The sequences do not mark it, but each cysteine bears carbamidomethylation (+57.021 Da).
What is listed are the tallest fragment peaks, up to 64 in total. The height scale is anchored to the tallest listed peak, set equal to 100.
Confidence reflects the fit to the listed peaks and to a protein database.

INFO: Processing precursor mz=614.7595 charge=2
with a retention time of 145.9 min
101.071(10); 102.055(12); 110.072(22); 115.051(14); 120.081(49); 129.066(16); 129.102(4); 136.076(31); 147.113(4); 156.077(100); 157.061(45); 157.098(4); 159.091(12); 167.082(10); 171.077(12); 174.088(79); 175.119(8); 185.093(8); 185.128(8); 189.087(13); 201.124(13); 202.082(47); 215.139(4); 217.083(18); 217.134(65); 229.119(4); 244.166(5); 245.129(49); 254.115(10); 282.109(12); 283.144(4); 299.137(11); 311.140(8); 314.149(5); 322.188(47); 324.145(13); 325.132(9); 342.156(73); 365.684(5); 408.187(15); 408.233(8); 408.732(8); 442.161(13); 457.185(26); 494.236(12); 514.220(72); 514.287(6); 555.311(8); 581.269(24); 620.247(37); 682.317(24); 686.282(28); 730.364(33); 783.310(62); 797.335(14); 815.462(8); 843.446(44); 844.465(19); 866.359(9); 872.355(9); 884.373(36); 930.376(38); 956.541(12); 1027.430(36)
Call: NSPFYYDWH - very high
Molecular formula: C60H69N13O16
Mass error: +4.8 ppm
Explained intensity: 62%
Bond coverage: 7 of 8
Taxon: Homo sapiens
Measured neutral mass: 1227.504 Da
Annotated peaks: imm. H at 110.072, imm. F at 120.081, imm. Y at 136.076, y1 at 156.077, int. SP-CO at 157.098, imm. W at 159.091, int. SP-H2O at 167.082, a2 at 174.088, int. SP at 185.093, b2 at 202.082, int. PF-CO at 217.134, int. PF at 245.129, b3-NH3 at 282.109, int. FY-CO at 283.144, b3 at 299.137, int. FY at 311.140, y2-H2O at 324.145, y2 at 342.156, int. YYD at 442.161, y3 at 457.185, y7²⁺ at 514.220, y4 at 620.247, int. PFYYD at 686.282, y5 at 783.310, y6 at 930.376, y7 at 1027.430

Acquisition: In terms of species, the sample is from Homo sapiens. Sample conditions: material: breast tumour tissue (FFPE) spiked with super-SILAC mix. Precursors were fragmented using HCD.